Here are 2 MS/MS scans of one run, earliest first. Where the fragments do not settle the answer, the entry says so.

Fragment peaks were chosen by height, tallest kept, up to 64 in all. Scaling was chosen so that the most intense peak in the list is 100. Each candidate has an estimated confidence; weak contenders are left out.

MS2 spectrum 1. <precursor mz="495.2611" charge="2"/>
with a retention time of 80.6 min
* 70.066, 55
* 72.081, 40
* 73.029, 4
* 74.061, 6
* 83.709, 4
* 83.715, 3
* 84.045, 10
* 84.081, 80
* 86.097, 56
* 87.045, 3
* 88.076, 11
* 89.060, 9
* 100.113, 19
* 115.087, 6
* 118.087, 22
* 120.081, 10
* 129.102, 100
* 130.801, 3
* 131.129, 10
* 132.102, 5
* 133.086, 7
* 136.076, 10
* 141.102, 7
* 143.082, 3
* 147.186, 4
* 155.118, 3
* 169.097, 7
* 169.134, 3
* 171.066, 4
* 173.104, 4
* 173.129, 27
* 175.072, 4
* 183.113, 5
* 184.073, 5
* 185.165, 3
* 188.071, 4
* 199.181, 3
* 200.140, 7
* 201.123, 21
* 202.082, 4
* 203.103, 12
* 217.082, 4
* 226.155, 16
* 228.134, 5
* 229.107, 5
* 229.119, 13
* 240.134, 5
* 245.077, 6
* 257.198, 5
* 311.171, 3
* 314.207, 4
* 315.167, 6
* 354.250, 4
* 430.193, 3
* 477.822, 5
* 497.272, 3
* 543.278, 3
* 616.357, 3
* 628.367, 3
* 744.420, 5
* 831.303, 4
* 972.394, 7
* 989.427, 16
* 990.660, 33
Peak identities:
118.09  y1
201.12  b2
314.21  b3
628.37  b6
229.12  y2-H2O
183.11  b2-H2O
497.27  b5-H2O
173.13  a2
315.17  internal LSN
430.19  internal SNLD
72.08  imm. V
84.05  imm. E-H2O
86.10  imm. L/I
Candidate sequences:
* SLLSNLDEV (0.60)
* SIISNLDEV (0.10)

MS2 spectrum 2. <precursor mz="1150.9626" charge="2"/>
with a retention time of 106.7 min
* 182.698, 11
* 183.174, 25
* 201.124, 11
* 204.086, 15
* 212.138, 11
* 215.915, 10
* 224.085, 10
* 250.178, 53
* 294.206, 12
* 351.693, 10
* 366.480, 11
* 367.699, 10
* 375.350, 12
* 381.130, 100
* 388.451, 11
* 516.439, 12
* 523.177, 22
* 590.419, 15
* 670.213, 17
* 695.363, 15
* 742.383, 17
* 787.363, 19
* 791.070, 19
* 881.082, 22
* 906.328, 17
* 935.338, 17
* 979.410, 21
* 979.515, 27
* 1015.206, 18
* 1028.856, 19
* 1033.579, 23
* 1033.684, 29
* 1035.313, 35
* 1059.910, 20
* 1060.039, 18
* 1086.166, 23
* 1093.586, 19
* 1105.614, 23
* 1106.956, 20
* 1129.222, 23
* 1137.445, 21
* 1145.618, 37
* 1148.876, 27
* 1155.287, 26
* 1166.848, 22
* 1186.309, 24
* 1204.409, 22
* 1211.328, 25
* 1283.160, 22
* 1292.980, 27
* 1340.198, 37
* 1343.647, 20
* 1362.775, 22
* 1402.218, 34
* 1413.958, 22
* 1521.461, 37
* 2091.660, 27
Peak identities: no ion series assigned
Candidate sequences: no reliable match

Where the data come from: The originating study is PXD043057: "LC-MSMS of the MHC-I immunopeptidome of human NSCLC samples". The sample was obtained from Homo sapiens. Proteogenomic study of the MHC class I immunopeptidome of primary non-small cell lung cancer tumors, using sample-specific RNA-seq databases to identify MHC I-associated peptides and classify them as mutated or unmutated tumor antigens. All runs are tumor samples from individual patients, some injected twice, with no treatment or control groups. Sample conditions: material: lung tumor tissue; clinical group: non-small cell lung carcinoma; extract: MHC class I immunoprecipitation (W6/32), eluted peptides. There was no protease digestion in this experiment. The instrument was orbitrap.